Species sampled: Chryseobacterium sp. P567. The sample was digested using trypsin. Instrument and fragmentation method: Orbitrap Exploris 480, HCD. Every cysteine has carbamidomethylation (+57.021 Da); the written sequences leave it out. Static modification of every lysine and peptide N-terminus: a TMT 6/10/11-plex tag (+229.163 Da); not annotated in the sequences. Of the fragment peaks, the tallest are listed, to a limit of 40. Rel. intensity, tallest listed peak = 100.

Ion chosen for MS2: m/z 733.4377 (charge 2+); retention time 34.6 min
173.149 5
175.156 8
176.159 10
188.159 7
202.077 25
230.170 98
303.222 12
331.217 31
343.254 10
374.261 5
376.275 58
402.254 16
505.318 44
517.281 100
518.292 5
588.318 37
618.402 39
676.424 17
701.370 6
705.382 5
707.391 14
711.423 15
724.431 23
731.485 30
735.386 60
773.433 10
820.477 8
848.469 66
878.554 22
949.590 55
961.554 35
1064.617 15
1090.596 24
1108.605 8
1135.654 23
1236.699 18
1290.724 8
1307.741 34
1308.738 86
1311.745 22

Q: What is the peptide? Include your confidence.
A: {"TADAFLIEK": "99%"}

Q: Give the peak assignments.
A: 517.281 (b3), 230.170 (whole tag), 848.469 (b6), 735.386 (b5), 376.275 (y1), 949.590 (y6), 505.318 (y2), 618.402 (y3), 588.318 (b4), 961.554 (b7), 331.217 (b1), 731.485 (y4), 1090.596 (b8), 1135.654 (y8), 724.431 (p-H2O^2), 878.554 (y5), 402.254 (b2), 1064.617 (y7), 707.391 (a5), 303.222 (a1), 820.477 (a6), 374.261 (a2)

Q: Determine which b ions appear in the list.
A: b1, b2, b3, b4, b5, b6, b7 and b8.